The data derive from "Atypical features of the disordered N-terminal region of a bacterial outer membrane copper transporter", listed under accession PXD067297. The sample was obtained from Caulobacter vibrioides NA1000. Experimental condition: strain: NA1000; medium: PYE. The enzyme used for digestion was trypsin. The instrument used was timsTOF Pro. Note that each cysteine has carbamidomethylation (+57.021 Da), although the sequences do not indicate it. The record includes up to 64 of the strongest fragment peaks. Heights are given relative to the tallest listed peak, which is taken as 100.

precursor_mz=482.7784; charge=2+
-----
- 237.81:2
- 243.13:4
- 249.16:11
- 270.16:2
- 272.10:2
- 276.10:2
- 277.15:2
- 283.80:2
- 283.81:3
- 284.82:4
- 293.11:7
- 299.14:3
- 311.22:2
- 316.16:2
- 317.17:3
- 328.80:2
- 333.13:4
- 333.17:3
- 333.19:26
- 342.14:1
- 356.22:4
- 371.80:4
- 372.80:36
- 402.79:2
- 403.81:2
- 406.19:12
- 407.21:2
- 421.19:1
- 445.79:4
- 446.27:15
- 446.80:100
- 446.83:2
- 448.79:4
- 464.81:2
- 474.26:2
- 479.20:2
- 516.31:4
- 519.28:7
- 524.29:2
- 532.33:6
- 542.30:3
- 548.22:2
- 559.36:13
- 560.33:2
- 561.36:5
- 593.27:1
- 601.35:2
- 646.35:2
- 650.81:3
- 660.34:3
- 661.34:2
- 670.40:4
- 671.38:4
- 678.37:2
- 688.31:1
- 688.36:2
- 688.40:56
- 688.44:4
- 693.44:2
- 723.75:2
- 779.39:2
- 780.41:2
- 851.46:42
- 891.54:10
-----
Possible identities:
  LYELIWK [0.99]
Mods: none; Calculated mass: 963.5430 Da; Mass error: -0.7 ppm; Bond coverage: 5 of 6; Protein match: DNA topoisomerase 1 (topA, A0A0H3CA12); Observed mass: 963.542 Da
Peak assignments:
-----
- 237.81:2 ?
- 243.13:4 EL internal
- 249.16:11 a2
- 270.16:2 ?
- 272.10:2 ?
- 276.10:2 ?
- 277.15:2 b2
- 283.80:2 ?
- 283.81:3 ?
- 284.82:4 ?
- 293.11:7 YE internal
- 299.14:3 ?
- 311.22:2 ?
- 316.16:2 y2-17
- 317.17:3 ?
- 328.80:2 ?
- 333.13:4 ?
- 333.17:3 ?
- 333.19:26 y2
- 342.14:1 ?
- 356.22:4 ?
- 371.80:4 ?
- 372.80:36 ?
- 402.79:2 ?
- 403.81:2 ?
- 406.19:12 b3
- 407.21:2 ?
- 421.19:1 ?
- 445.79:4 ?
- 446.27:15 y3
- 446.80:100 ?
- 446.83:2 ?
- 448.79:4 ?
- 464.81:2 ?
- 474.26:2 precursor-17^2
- 479.20:2 ?
- 516.31:4 ?
- 519.28:7 b4
- 524.29:2 ?
- 532.33:6 ?
- 542.30:3 ?
- 548.22:2 ?
- 559.36:13 y4
- 560.33:2 ?
- 561.36:5 ?
- 593.27:1 ?
- 601.35:2 ?
- 646.35:2 ?
- 650.81:3 ?
- 660.34:3 ?
- 661.34:2 ?
- 670.40:4 ?
- 671.38:4 y5-17
- 678.37:2 ?
- 688.31:1 ?
- 688.36:2 ?
- 688.40:56 y5
- 688.44:4 ?
- 693.44:2 ?
- 723.75:2 ?
- 779.39:2 ?
- 780.41:2 ?
- 851.46:42 y6
- 891.54:10 ?
-----